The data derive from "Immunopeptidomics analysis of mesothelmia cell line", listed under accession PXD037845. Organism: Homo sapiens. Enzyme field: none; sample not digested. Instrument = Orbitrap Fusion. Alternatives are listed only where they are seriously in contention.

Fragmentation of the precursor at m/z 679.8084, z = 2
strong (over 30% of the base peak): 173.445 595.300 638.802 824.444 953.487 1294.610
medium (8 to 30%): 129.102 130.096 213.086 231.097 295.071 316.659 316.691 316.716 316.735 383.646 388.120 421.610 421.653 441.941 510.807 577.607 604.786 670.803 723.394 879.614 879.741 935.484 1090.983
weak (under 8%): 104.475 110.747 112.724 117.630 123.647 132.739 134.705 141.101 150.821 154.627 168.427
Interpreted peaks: 595.300 (y4); 723.394 (y5 +K); 824.444 (y6 +T); 953.487 (y7 +E); 935.484 (y7-H2O); 388.120 (b3-H2O); 231.097 (a2); 670.803 (parent-H2O^2)
Call: EEM[Oxidation]ETKFSRW
ID confidence: 0.90
Alternatives: n/a
Molecular formula: C59H87N15O20S
Mass error: +3.7 ppm
Matched intensity: 29%
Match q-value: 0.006
Residues whose order the peaks leave open: E1-M3, F7-W10